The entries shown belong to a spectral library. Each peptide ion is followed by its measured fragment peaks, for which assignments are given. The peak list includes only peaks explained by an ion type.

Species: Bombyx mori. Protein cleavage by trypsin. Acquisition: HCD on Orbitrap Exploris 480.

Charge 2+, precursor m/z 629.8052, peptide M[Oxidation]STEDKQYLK
```
136.076 | 41 [imm Y]
147.113 | 100 [y1+]
171.077 | 16 [b2-CH4SO+]
207.080 | 34 [a2+]
217.064 | 12 [b2-H2O+]
235.075 | 43 [b2+]
242.187 | 5 [y2-H2O+]
244.129 | 7 [DK internal]
260.197 | 36 [y2+]
318.112 | 11 [b3-H2O+]
423.261 | 23 [y3+]
453.241 | 5 [y7-H2O++]
503.765 | 19 [y8-H2O++]
512.770 | 18 [y8++]
533.309 | 9 [y4-H2O+]
547.281 | 21 [y9-H2O++]
551.321 | 16 [y4+]
556.287 | 15 [y9++]
580.190 | 8 [b5+]
597.805 | 61 [precursor-CH4SO++]
620.794 | 13 [precursor-H2O++]
621.286 | 9 [precursor-NH3++]
679.416 | 26 [y5+]
708.288 | 7 [b6+]
772.349 | 11 [b7-CH4SO+]
794.443 | 31 [y6+]
818.338 | 7 [b7-H2O+]
836.347 | 19 [b7+]
905.475 | 6 [y7-H2O+]
923.486 | 37 [y7+]
935.413 | 11 [b8-CH4SO+]
1006.522 | 5 [y8-H2O+]
1024.534 | 43 [y8+]
1048.498 | 7 [b9-CH4SO+]
1111.566 | 26 [y9+]
```
ID confidence: 99%

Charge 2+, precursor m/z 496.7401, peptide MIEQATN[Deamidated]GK
```
104.053 | 28 [imm M]
129.103 | 50 [y1-H2O+]
130.087 | 15 [y1-NH3+]
147.113 | 24 [y1+]
186.124 | 8 [y2-H2O+]
204.135 | 22 [y2+]
215.140 | 13 [IE-CO internal]
217.137 | 100 [a2+]
240.099 | 8 [EQ-H2O internal]
243.134 | 8 [IE internal]
245.133 | 16 [b2+]
258.109 | 4 [EQ internal]
319.161 | 11 [y3+]
420.210 | 14 [y4+]
487.734 | 6 [precursor-H2O++]
491.249 | 16 [y5+]
601.298 | 4 [y6-H2O+]
602.281 | 11 [y6-NH3+]
619.309 | 9 [y6+]
730.340 | 14 [y7-H2O+]
748.349 | 45 [y7+]
861.432 | 14 [y8+]
```
ID confidence: 99%